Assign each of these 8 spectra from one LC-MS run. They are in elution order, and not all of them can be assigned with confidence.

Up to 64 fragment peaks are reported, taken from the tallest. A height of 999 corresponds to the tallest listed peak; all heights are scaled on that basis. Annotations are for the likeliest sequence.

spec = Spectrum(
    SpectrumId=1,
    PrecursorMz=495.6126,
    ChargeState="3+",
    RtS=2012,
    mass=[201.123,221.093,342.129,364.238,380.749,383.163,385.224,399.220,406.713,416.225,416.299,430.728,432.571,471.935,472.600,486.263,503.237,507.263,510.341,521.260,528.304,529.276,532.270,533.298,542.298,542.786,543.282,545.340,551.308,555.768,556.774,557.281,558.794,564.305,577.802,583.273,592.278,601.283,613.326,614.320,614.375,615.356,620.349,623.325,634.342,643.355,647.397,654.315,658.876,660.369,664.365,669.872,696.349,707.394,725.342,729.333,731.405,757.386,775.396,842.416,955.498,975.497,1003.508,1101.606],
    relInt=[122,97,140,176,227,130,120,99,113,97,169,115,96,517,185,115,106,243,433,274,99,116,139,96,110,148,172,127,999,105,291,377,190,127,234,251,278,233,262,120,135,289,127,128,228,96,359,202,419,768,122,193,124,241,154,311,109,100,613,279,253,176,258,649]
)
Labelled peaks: 510.341 -> y4; 647.397 -> y5; 380.749 -> y6++; 1101.606 -> y9; 551.308 -> y9++; 615.356 -> y10++; 658.876 -> y11++; 707.394 -> y12++; 471.935 -> y12+++; 725.342 -> b7; 975.497 -> b9; 556.774 -> b10++; 613.326 -> b11++; 669.872 -> b12++; 542.298 -> y9-H2O++; 542.786 -> y9-NH3++; 342.129 -> int(PED); 364.238 -> int(HLI); 503.237 -> int(DLHH); 592.278 -> int(PEDLH); 654.315 -> int(PSKPED); 729.333 -> int(PEDLHH); 557.281 -> b10++ isotope
Assignment: APSKPEDLHHLIK (99%)
Modifications: none | Bond coverage: 10 of 12 | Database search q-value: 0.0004

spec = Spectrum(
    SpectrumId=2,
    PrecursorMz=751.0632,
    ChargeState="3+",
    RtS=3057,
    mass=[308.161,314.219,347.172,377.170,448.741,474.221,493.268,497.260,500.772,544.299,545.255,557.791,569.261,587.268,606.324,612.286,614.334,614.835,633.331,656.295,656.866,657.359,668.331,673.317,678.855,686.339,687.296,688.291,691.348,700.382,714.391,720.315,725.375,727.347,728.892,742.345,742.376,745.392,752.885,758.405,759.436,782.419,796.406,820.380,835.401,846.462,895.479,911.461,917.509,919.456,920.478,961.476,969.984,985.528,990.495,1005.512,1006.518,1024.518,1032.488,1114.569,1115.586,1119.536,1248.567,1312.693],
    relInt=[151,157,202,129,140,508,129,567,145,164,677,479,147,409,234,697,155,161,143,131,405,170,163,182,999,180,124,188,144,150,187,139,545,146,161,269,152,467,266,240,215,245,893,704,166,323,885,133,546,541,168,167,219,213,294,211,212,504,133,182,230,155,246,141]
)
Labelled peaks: 497.260 -> y4; 612.286 -> y5; 725.375 -> y6; 796.406 -> y7; 895.479 -> y8; 1024.518 -> y9; 314.219 -> b2; 758.405 -> b6; 985.528 -> b8; 493.268 -> b8++; 1114.569 -> b9; 557.791 -> b9++; 614.334 -> b10++; 678.855 -> b11++; 1006.518 -> y9-H2O; 745.392 -> parent-NH3+++; 614.835 -> b10++ isotope
Assignment: KK[Carbamidomethyl]LESDINELEVALDHANR (35%); alternatively K[Carbamidomethyl]KLESDINELEVALDHANR (35%)
The site of the modification is ambiguous.

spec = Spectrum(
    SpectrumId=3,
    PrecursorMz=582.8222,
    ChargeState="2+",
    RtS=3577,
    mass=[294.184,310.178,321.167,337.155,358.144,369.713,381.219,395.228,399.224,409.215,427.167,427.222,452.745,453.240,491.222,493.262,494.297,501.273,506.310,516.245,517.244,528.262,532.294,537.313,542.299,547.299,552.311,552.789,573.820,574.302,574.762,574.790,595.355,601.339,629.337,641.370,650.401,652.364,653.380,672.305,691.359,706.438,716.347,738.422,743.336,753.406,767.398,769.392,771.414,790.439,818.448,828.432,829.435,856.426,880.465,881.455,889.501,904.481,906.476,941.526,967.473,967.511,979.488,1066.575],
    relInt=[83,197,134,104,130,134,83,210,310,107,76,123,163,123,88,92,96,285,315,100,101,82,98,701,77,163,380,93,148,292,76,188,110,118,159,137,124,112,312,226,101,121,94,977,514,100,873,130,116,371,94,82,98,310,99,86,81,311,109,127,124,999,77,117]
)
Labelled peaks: 294.184 -> y2; 395.228 -> y3; 542.299 -> y4; 641.370 -> y5; 738.422 -> y6; 369.713 -> y6++; 532.294 -> y9++; 427.222 -> b4; 409.215 -> b4-H2O; 399.224 -> a4; 573.820 -> parent-H2O++; 574.302 -> parent-NH3++
Assignment: TLT[Dehydrated]EPVFTFK (45%); alternatively TLTE[Dehydrated]PVFTFK (25%); alternatively T[Dehydrated]LTEPVFTFK (20%)
The site of the modification is ambiguous.

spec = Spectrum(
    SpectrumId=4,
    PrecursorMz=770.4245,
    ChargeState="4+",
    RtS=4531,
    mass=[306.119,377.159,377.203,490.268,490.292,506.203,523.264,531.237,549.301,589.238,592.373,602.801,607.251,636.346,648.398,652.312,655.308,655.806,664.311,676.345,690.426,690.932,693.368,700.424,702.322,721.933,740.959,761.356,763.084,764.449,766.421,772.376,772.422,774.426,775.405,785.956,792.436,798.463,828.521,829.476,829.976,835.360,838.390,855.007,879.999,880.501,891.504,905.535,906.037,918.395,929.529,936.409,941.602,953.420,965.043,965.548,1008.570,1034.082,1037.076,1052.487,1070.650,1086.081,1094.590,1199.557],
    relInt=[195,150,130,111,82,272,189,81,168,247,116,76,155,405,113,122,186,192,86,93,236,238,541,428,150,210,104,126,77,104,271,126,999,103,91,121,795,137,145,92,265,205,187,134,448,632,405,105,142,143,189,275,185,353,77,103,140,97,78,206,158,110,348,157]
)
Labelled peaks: 648.398 -> y12++; 721.933 -> y13++; 785.956 -> y14++; 829.476 -> y15++; 879.999 -> y16++; 929.529 -> y17++; 965.043 -> y18++; 1008.570 -> y19++; 1037.076 -> y20++; 1094.590 -> y21++; 763.084 -> y22+++; 523.264 -> b5; 636.346 -> b6; 693.368 -> b7; 792.436 -> b8; 891.504 -> b9; 1086.081 -> y21-NH3++; 306.119 -> b3-NH3; 676.345 -> b7-NH3; 774.426 -> b8-H2O; 775.405 -> b8-NH3; 602.801 -> b13-NH3++; 880.501 -> y16++ isotope; 965.548 -> y18++ isotope
Assignment: QGHSLIGVVN[Deamidated]GSAVTSQFGQGNRPILLLSK (85%)
Modifications: deamidation on N10 | Bond coverage: 14 of 29 | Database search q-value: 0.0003

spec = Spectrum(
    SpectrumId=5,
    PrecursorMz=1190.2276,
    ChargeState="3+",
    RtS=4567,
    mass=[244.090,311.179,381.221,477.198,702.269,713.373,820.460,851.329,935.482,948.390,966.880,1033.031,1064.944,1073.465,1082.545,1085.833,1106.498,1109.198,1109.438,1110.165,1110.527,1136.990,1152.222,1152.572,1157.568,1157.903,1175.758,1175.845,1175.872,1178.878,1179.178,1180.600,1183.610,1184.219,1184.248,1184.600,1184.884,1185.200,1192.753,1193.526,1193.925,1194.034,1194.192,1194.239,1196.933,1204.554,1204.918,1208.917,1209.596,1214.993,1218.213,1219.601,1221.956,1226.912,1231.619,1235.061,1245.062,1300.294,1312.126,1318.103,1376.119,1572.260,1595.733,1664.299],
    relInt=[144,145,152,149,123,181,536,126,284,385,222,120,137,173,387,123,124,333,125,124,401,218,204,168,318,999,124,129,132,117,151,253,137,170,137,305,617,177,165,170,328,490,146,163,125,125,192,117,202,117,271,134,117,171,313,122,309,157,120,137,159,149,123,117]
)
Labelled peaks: 381.221 -> y3; 820.460 -> y7; 935.482 -> y8; 1082.545 -> y9; 1183.610 -> y10; 1180.600 -> y21++; 948.390 -> b8; 1136.990 -> b20++; 702.269 -> b6-H2O; 1235.061 -> b22-H2O++; 1184.219 -> parent-H2O+++; 477.198 -> int(N[Deamidated]PTY)
Assignment: DN[Deamidated]PTYQEVC[Carbamidomethyl]TGNTKHAEVVQITFDPQTIAYK (40%); alternatively DNPTYQ[Deamidated]EVC[Carbamidomethyl]TGNTKHAEVVQITFDPQTIAYK (30%)
The site of the modification is ambiguous.

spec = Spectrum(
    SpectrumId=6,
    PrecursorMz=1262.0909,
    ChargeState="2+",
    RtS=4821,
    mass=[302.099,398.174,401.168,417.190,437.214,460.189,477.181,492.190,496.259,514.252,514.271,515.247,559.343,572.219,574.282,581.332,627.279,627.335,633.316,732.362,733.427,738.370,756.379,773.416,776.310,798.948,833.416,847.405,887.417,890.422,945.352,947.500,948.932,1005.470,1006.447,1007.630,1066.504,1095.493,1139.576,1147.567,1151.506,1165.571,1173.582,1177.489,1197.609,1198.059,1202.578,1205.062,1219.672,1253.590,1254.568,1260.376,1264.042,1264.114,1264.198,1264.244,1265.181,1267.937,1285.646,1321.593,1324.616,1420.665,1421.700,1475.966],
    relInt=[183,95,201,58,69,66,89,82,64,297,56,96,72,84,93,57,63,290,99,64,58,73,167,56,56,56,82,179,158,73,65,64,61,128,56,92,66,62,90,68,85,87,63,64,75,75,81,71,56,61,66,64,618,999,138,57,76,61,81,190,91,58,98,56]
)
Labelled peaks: 496.259 -> y3; 633.316 -> y4; 847.405 -> y6; 1151.506 -> y9; 1321.593 -> y11; 1420.665 -> y12; 302.099 -> b3; 401.168 -> b4; 514.252 -> b5; 627.335 -> b6; 756.379 -> b7; 887.417 -> b8; 1095.493 -> b20++; 738.370 -> b7-H2O; 1005.470 -> b19-NH3++
Assignment: DGEVLLEMQSVGIC[Carbamidomethyl]GSDVHYWK selected as M+1 (75%); alternatively DGEVLLEMQ[Deamidated]SVGIC[Carbamidomethyl]GSDVHYWK (5%); alternatively DGEVLIEMQ[Deamidated]SVGIC[Carbamidomethyl]GSDVHYWK (5%)

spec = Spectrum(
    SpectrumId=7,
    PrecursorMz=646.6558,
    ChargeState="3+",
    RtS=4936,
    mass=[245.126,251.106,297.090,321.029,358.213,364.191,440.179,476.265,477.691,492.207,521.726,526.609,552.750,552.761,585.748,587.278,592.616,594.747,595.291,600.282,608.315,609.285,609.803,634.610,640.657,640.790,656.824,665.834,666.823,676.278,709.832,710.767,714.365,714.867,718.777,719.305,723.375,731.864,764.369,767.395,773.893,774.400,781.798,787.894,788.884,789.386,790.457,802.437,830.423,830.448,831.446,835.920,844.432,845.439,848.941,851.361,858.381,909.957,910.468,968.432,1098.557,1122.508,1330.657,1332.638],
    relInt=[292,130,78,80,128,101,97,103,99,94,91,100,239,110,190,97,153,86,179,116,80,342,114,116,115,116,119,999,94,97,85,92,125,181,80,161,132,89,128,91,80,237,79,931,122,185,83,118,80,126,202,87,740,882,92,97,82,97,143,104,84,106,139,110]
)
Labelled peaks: 251.106 -> y2; 364.191 -> y3; 608.315 -> y5; 848.941 -> y15++; 552.750 -> b11++; 609.285 -> b12++; 1330.657 -> b13; 665.834 -> b13++; 714.365 -> b14++; 787.894 -> b15++; 844.432 -> b16++; 909.957 -> b17++; 440.179 -> b5-H2O; 600.282 -> b12-H2O++; 656.824 -> b13-H2O++; 640.657 -> parent-H2O+++; 358.213 -> int(IPF); 714.867 -> b14++ isotope
Assignment: GPSSEAMHLGHLIPFIMT (90%)
Modifications: none | Bond coverage: 8 of 17 | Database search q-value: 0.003

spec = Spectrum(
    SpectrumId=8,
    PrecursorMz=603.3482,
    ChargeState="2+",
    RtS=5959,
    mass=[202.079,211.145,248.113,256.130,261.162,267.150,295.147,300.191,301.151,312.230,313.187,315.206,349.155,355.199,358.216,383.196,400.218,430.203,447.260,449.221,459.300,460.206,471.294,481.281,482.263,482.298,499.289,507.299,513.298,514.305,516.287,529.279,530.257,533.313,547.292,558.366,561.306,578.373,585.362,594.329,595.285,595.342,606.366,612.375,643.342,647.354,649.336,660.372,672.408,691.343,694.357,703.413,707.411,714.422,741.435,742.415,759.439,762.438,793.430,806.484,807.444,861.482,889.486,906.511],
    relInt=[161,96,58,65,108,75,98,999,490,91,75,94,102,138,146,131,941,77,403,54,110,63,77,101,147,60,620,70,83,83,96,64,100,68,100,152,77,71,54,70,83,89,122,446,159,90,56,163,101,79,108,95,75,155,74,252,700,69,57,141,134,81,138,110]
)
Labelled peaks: 300.191 -> y3; 447.260 -> y4; 594.329 -> y5; 707.411 -> y6; 806.484 -> y7; 202.079 -> b2; 301.151 -> b3; 400.218 -> b4; 499.289 -> b5; 612.375 -> b6; 759.439 -> b7; 906.511 -> b8; 383.196 -> b4-NH3; 481.281 -> b5-H2O; 482.263 -> b5-NH3; 595.342 -> b6-NH3; 741.435 -> b7-H2O; 742.415 -> b7-NH3; 889.486 -> b8-NH3; 471.294 -> a5; 211.145 -> int(PL); 261.162 -> int(LF); 312.230 -> int(VVL); 313.187 -> int(NVV); 459.300 -> int(VVLF); 507.299 -> int(VLFF)
Assignment: SNVVVLFFPLA (99%)
Modifications: none | Bond coverage: 7 of 10 | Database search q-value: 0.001

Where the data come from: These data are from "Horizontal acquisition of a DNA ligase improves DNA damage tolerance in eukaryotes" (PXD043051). The analysed material came from Adineta vaga. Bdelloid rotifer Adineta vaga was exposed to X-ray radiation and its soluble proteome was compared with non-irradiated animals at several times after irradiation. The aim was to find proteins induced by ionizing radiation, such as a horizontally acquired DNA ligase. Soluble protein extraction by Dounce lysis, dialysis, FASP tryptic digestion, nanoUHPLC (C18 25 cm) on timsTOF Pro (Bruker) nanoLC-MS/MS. The sample: material: whole animal soluble protein extract. Proteolysis: trypsin. Instrument of acquisition: timsTOF Pro.